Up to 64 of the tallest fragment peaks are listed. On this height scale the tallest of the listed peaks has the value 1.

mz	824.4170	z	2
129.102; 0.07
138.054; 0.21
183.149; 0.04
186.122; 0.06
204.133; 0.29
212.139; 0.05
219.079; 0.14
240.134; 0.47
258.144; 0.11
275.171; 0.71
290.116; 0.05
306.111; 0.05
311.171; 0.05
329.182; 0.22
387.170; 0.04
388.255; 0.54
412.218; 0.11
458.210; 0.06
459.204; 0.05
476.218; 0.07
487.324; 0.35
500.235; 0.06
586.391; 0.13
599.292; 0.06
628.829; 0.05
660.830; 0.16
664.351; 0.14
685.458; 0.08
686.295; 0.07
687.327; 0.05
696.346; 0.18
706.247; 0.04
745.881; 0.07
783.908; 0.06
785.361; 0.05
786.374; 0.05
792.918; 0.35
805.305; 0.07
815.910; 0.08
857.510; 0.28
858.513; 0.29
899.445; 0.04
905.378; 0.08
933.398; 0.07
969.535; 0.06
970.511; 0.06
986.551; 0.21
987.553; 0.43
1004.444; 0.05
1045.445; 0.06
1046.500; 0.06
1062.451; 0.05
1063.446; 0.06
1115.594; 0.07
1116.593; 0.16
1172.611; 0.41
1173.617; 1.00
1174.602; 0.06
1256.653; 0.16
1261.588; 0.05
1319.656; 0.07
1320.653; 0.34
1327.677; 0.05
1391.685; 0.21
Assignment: ASVAM[Oxidation]GEEGDVVVIAGK
Probability correct: 99%
Next best: none
Modifications: oxidation on M5; Monoisotopic mass: 1646.8185 Da; Intensity explained: 49%; Protein match: UDP-N-acetylmuramoyl-L-alanyl-D-glutamate--2,6-diaminopimelate ligase MurE homolog, chloroplastic (KIW84_070875, A0A9D4ZSV2); Observed mass: 1646.819 Da; Residues the ladder does not order: A1-V3, G9-D10, G16-K17
Interpreted peaks: y1-H2O 129.102, y2-H2O 186.122, y2 204.133, internal AM[Oxidation] 219.079, b3-H2O 240.134, b3 258.144, y3 275.171, b4-H2O 311.171, b4 329.182, y4 388.255, b5-CH4SO 412.218, b5-H2O 458.210, b5 476.218, y5 487.324, y6 586.391, y7 685.458, precursor-NH3++ 815.910, y9 857.510, y9 isotope 858.513, y10 986.551, y11 1115.594, y12 1172.611, y13 1319.656

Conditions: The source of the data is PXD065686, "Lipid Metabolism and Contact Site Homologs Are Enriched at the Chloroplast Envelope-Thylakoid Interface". Sampled organism(s): Lathyrus oleraceus. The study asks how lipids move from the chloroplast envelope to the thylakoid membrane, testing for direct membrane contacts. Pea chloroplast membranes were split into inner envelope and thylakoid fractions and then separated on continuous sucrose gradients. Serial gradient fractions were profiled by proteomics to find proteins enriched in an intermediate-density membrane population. The peptides result from digestion with trypsin. Instrument for these spectra: Orbitrap Eclipse.